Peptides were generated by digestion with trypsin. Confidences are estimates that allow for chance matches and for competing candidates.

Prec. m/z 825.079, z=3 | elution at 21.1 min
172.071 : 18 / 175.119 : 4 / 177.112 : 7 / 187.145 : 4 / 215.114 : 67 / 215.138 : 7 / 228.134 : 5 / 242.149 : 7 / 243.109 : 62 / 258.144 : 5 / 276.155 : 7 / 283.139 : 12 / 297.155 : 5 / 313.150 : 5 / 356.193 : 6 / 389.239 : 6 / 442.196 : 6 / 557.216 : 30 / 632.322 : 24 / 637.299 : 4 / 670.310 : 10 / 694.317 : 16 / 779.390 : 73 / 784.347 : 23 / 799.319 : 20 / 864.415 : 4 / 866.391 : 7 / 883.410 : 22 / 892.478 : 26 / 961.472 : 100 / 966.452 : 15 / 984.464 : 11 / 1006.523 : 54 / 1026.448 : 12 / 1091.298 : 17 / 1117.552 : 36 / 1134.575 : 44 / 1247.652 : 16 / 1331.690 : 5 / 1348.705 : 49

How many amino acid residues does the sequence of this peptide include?
A total of 21 residues.

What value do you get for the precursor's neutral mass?
That works out to 2472.215 Da: (m/z − 1.00728) × 3.

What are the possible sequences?
(+57.02)-NAPTNEDLNVTLQNIFNEIEK (90%)

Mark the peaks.
779.390 -> y6, 215.114 -> a2, 243.109 -> b2, 1006.523 -> y8, 1348.705 -> y11, 1134.575 -> y9, 1117.552 -> y9-NH3, 557.216 -> int(PTNED), 892.478 -> y7, 632.322 -> y5, 799.319 -> b7, 172.071 -> b1, 1247.652 -> y10, 1026.448 -> b9, 242.149 -> int(LQ), 276.155 -> y2, 215.138 -> int(TL), 389.239 -> y3, 356.193 -> int(LQN), 442.196 -> int(PTNE), 258.144 -> y2-H2O, 1331.690 -> y11-NH3, 313.150 -> int(PTN), 228.134 -> int(LN), 187.145 -> int(TL-CO)